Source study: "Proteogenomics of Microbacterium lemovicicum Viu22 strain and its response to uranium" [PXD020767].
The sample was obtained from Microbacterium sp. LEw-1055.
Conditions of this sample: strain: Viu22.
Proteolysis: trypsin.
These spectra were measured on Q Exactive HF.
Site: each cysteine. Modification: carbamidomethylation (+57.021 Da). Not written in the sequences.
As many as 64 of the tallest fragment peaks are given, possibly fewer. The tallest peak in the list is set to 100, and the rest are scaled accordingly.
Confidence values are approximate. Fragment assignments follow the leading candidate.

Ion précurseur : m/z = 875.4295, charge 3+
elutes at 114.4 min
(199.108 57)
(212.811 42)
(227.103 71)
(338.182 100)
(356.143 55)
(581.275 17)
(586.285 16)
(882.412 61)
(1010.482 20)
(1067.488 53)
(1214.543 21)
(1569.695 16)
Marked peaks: int PE-CO = 199.11 | int PE = 227.10 | y2+ = 338.18 | int PEE = 356.14 | y4+ = 581.28 | b7+ = 586.29 | y7+ = 882.41 | y9+ = 1010.48 | y10+ = 1067.49 | y11+ = 1214.54 | y14+ = 1569.70
Sequence: AAGESGIIGLSVPEEFGGAGMLQDYR, probability 90%
Calculated monoisotopic mass: 2623.2588 Da | Precursor error: +3.0 ppm | Intensity explained: 92% | Bond coverage: 8 of 25 | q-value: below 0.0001 | Measured neutral mass: 2623.267 Da